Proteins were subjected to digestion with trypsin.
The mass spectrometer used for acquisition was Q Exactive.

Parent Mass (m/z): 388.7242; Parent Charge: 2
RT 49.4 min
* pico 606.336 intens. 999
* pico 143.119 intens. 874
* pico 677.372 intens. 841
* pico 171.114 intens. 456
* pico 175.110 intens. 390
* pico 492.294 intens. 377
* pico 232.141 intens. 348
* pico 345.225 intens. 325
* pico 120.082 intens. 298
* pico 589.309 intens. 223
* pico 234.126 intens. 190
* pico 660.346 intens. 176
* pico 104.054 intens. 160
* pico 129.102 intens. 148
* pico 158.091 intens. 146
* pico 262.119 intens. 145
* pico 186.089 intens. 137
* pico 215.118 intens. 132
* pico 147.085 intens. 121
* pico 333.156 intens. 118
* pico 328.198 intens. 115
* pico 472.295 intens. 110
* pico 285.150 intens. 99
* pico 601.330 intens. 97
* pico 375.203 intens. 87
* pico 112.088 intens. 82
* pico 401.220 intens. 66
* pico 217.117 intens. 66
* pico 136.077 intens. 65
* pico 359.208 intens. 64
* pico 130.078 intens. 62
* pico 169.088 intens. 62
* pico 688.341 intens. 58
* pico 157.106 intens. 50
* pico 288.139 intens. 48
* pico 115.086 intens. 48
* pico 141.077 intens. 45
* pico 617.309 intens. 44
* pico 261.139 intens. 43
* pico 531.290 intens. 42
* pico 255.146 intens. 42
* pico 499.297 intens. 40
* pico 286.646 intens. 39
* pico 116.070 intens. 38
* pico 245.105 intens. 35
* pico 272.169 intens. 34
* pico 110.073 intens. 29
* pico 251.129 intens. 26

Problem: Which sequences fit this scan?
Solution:
* VANFLGR: 99%

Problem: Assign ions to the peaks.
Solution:
- immonium R-17, 112.088
- immonium F, 120.082
- a2, 143.119
- y1-17, 158.091
- b2, 171.114
- internal AN, 186.089
- y2, 232.141
- internal NF-28, 234.126
- internal NF, 262.119
- y3-17, 328.198
- internal ANF, 333.156
- y3, 345.225
- internal NFL, 375.203
- y4, 492.294
- y5-17, 589.309
- y5, 606.336
- y6-17, 660.346
- y6, 677.372

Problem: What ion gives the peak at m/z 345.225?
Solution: The peak at m/z 345.225 is assigned to y3, which represents the last 3 residues (LGR), charge 1+.